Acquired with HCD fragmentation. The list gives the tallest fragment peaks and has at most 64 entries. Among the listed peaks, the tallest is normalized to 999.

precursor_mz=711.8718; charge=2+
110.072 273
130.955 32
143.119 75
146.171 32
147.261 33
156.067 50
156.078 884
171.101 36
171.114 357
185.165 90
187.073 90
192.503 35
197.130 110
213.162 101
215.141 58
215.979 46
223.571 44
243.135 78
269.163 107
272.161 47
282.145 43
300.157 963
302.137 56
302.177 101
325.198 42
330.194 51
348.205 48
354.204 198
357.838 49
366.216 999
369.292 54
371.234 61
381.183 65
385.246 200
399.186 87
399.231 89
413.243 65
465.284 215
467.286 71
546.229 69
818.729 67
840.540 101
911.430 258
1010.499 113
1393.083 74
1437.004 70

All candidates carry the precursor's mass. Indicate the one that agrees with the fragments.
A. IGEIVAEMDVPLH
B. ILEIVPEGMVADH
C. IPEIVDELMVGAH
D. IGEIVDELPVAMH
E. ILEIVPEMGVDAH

Option A.

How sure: 99%
Peak annotations: H immonium (110.072) | a2 (143.119) | y1 (156.078) | b2 (171.114) | internal IV-CO (185.165) | internal GE (187.073) | internal VP (197.130) | internal IV (213.162) | internal EI-CO (215.141) | internal EI (243.135) | y2 (269.163) | a3 (272.161) | b3-H2O (282.145) | b3 (300.157) | y3-H2O (348.205) | y3 (366.216) | a4 (385.246) | b4 (413.243) | y4 (465.284) | y8 (911.430) | y9 (1010.499)